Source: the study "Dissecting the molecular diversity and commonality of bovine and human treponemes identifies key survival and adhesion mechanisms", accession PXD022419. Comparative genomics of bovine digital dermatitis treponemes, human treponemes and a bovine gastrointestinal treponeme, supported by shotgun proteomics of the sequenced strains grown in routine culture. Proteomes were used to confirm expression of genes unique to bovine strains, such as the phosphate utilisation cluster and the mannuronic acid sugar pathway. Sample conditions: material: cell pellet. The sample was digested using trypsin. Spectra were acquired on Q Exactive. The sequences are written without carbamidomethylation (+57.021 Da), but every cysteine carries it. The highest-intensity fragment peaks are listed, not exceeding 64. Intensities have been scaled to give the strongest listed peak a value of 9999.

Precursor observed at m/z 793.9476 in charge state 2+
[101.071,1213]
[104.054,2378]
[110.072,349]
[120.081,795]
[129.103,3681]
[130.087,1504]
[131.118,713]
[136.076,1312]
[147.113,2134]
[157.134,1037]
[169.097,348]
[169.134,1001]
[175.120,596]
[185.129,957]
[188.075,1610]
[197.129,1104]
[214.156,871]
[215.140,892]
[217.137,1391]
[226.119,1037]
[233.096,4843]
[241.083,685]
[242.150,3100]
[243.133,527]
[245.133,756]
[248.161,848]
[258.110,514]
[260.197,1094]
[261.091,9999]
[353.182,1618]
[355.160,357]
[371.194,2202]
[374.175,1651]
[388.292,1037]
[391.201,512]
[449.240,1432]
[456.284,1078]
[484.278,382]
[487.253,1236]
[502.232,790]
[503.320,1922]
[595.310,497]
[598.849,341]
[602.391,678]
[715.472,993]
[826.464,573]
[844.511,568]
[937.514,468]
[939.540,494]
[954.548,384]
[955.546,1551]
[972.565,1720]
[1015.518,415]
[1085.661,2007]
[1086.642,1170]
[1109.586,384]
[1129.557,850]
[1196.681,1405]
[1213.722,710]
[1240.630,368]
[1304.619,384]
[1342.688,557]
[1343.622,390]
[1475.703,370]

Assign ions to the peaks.
147.113 [y(1)]; 260.197 [y(2)]; 388.292 [y(3)]; 503.320 [y(4)]; 602.391 [y(5)]; 715.472 [y(6)]; 844.511 [y(7)]; 972.565 [y(8)]; 1085.661 [y(9)]; 1213.722 [y(10)]; 261.091 [b(2)]; 374.175 [b(3)]; 502.232 [b(4)]; 129.103 [y(1)-H2O]; 130.087 [y(1)-NH3]; 955.546 [y(8)-NH3]; 1196.681 [y(10)-NH3]; 598.849 [y(10)-NH3++]; 233.096 [a(2)]; 214.156 [internal IQ-CO]; 215.140 [internal EI-CO]; 242.150 [internal IQ]; 243.133 [internal EI]; 258.110 [internal QE]; 353.182 [internal EIQ-H2O]; 371.194 [internal EIQ]; 456.284 [internal LVDK]; 484.278 [internal EIQL]; 101.071 [Imm-Q]; 104.054 [Imm-M]

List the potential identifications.
MEIQLQELVDKIK
How sure: confident, 99%
Alternatives: none close